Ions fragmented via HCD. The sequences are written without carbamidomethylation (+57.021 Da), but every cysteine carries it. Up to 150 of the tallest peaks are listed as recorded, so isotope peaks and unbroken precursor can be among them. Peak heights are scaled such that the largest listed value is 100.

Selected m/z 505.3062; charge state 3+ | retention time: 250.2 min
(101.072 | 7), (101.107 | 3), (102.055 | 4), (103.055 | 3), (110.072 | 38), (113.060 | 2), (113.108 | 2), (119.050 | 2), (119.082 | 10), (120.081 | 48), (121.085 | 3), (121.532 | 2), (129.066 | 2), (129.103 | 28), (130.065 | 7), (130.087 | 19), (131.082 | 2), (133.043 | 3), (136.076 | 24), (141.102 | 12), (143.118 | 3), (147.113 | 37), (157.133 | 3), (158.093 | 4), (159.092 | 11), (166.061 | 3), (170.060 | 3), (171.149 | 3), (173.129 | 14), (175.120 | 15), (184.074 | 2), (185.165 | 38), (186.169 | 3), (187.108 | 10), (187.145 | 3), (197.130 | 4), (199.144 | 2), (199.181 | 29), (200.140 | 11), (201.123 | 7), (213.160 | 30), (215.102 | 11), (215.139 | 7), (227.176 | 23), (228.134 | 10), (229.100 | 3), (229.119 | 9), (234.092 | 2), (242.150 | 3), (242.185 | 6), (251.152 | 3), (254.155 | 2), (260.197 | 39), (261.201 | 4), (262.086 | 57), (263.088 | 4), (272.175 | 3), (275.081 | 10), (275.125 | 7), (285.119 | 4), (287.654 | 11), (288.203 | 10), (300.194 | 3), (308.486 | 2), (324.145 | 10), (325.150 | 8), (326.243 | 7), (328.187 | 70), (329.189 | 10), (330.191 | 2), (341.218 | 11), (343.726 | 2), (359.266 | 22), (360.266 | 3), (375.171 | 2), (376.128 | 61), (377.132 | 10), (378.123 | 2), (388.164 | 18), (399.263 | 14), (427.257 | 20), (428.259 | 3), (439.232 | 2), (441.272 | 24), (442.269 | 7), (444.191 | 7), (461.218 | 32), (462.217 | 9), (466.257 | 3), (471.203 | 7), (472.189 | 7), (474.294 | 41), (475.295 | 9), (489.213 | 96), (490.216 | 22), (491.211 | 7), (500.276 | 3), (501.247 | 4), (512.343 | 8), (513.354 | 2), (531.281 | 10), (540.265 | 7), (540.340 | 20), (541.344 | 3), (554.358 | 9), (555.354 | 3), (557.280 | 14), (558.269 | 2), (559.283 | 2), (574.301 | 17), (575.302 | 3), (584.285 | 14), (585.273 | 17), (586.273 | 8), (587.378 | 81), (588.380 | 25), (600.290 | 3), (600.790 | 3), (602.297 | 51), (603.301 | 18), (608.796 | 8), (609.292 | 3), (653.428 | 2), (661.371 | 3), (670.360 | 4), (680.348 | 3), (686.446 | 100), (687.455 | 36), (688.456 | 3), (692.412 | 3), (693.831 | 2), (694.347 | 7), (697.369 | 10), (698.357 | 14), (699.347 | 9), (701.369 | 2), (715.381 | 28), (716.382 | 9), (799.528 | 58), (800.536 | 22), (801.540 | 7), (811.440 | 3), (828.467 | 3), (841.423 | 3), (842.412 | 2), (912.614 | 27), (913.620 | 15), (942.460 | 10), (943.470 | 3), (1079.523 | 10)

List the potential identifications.
TCNLILIVLDVLK
Conf.: 99%

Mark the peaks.
y1 (147.113); y2 (260.197); y3 (359.266); y4 (474.294); y5 (587.378); y6 (686.446); y6++ (343.726); y7 (799.528); y8 (912.614); y9++ (513.354); b2 (262.086); b3 (376.128); b4 (489.213); b5 (602.297); b6 (715.381); b7 (828.467); y1-H2O (129.103); y1-NH3 (130.087); y2-H2O (242.185); b4-H2O (471.203); b4-NH3 (472.189); b5-H2O (584.285); b5-NH3 (585.273); b6-H2O (697.369); b6-NH3 (698.357); b7-NH3 (811.440); a2 (234.092); a4 (461.218); a5 (574.301); internal IV-CO (185.165); internal DV-CO (187.108); internal LI-CO (199.181); internal NL-CO (200.140); internal LD-CO (201.123); internal IV (213.160); internal DV (215.102); internal LI (227.176); internal NL (228.134); internal LD (229.119); internal CN (275.081); internal LIV (326.243); internal VLD (328.187); internal NLI (341.218); internal CNL (388.164); internal VLDV (427.257); internal IVLD (441.272); internal CNLI (501.247); K immonium (101.107); C(cam) immonium (133.043); internal IV-CO M+1 (186.169); y2 M+1 (261.201); b2 M+1 (263.088); internal VLD M+1 (329.189); internal VLD M+2 (330.191); y3 M+1 (360.266); b3 M+1 (377.132); internal VLDV M+1 (428.259); a4 M+1 (462.217); y4 M+1 (475.295); b4 M+1 (490.216); a5 M+1 (575.302); b5-NH3 M+1 (586.273); y5 M+1 (588.380); b5 M+1 (603.301); y6 M+1 (687.455); y6 M+2 (688.456); b6 M+1 (716.382); y7 M+1 (800.536); y7 M+2 (801.540); y8 M+1 (913.620)